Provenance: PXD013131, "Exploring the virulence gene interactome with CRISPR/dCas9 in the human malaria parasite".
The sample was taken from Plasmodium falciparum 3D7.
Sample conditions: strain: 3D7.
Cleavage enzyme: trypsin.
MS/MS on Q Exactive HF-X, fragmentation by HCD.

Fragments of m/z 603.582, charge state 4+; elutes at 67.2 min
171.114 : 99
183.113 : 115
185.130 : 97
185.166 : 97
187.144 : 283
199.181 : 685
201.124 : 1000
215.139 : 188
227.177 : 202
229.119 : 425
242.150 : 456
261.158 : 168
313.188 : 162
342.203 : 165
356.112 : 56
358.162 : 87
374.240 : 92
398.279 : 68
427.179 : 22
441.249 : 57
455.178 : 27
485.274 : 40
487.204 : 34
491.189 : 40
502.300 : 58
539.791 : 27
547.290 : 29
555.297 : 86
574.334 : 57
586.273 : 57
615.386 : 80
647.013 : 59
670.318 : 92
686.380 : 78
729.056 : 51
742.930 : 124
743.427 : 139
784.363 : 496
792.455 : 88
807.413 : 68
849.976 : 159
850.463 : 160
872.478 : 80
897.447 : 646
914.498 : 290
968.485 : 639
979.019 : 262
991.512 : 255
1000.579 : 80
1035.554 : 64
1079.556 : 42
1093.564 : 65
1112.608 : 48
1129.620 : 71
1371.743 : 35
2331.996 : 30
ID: ILDLEEDVLNKEKEQLQLNK
Reliability: confident
Other candidates: nothing close
Chemical formula: C105H179N27O37 | Calculated mass: 2410.2955 Da | Explained intensity: 35% | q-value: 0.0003 | Source protein: Rhoptry-associated leucine zipper-like protein 1 (PF3D7_0722200, Q8IBN1) | Measured neutral mass: 2410.299 Da
Peak identities: 199.181: a2; 227.177: b2; 261.158: y2; 342.203: b3; 358.162: int DLE; 374.240: y3; 485.274: y4-NH3; 487.204: int DLEE; 502.300: y4; 615.386: y5; 686.380: y11²⁺; 729.056: y18³⁺; 742.930: y12²⁺; 743.427: y6; 792.455: y13²⁺; 849.976: y14²⁺; 872.478: y7; 914.498: y15²⁺; 979.019: y16²⁺; 1000.579: y8; 1035.554: y17²⁺; 1112.608: y9-NH3; 1129.620: y9; 1371.743: y11